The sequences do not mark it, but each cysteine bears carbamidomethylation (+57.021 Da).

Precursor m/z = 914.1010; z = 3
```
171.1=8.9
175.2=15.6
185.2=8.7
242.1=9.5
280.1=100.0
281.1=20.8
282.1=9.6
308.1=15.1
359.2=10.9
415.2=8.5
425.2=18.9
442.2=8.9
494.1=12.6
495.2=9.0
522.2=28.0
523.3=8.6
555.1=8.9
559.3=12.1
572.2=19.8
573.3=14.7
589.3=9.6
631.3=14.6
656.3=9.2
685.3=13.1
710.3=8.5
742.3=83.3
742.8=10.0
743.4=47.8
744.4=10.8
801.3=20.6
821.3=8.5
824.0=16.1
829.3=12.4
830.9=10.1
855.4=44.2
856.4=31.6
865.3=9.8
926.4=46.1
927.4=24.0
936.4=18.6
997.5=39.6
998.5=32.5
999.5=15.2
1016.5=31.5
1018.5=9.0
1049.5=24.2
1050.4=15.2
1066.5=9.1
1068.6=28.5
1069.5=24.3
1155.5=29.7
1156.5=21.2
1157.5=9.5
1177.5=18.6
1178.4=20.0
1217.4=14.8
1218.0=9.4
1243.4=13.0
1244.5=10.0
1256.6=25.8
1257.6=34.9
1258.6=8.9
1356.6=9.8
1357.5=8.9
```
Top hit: CFPETGHPMDALQTSAAALGLFYSR
Confidence in the match: very strong
PTMs: only the fixed ones
Elemental formula: C121H182N32O37S2
Calculated monoisotopic mass: 2739.2785 Da
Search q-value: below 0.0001
Neutral mass: 2739.281 Da
Identified fragments:
ion	m/z
a(2)	280.1
y(6)	742.3
y(8)	926.4
y(7)	855.4
y(9)	997.5
y(11)	1155.5
y(10)	1068.6
y(12)	1256.6
y(10) M+1	1069.5
y(8) M+1	927.4
y(11) M+1	1156.5
a(7)	801.3
y(4)	572.2
y(3)	425.2
y(1)	175.2
b(2)	308.1
y(5)	685.3
b(11)	1243.4
b(7)	829.3
b(13)++	742.8
b(11) M+1	1244.5
b(12)	1356.6
b(12) M+1	1357.5
b(7)++	415.2

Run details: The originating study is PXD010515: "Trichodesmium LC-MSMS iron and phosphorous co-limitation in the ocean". The sample was prepared from Trichodesmium erythraeum IMS101. The sample: strain: IMS101. Digestion: trypsin. Note that the instrument was Orbitrap Fusion. Fragment masses are of low resolution, good to about 0.5 m/z.